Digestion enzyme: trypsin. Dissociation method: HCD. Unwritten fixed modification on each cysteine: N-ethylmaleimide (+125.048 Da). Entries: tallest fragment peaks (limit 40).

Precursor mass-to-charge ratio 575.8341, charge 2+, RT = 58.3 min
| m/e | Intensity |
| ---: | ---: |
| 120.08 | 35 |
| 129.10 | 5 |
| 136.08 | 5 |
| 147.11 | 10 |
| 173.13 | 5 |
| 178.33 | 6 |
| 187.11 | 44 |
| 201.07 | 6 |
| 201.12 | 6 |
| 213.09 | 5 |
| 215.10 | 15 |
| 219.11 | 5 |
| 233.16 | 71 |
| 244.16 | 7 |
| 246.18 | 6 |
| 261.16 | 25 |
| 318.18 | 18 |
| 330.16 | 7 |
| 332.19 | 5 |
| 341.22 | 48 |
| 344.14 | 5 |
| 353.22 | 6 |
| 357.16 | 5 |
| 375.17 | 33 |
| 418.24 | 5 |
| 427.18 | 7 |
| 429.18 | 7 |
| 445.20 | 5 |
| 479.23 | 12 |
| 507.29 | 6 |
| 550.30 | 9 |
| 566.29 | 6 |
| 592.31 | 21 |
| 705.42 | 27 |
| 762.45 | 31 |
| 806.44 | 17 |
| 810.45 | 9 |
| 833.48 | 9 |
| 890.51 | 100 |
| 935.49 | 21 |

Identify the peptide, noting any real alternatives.
1) FLGAGPPGLPPK (0.99)

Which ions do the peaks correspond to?
y1+: 147.11
y2+: 244.16
y3+: 341.22
y7+: 705.42
y7++: 353.22
y8+: 762.45
y9+: 833.48
y10+: 890.51
b2+: 261.16
b3+: 318.18
b9+: 810.45
y1-H2O+: 129.10
a2+: 233.16
Imm-F: 120.08

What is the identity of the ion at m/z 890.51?
The m/z 890.51 peak is y10+, meaning the last 10 residues (GAGPPGLPPK), charge 1+.

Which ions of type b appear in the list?
b2, b3 and b9.

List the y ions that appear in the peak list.
y1, y2, y3, y7, y8, y9 and y10.